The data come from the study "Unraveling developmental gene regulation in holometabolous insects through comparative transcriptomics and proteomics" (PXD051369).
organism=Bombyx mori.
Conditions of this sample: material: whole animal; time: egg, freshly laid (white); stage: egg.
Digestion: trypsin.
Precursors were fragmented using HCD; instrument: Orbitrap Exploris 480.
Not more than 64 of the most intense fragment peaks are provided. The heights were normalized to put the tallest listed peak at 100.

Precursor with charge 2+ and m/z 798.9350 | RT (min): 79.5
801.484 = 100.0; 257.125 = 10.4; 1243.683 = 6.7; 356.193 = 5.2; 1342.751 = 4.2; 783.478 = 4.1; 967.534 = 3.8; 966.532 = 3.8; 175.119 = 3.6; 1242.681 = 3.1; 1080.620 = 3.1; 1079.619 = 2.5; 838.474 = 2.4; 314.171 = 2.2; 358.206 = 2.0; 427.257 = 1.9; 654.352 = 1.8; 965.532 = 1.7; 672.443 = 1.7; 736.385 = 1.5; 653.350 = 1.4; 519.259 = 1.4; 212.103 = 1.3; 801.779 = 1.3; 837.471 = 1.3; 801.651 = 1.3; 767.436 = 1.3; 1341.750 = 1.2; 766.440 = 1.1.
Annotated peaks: y1 at 175.119, y6 at 653.350, y7 at 766.440, y8 at 837.471, y9 at 965.532, b2 at 257.125, b3 at 356.193, b4 at 519.259
Candidate: [Carbamidomethyl]-AQVYIQAIGNLGHR
Est. probability: 40%
Competing matches: none in contention
Neutral mass: 1595.855 Da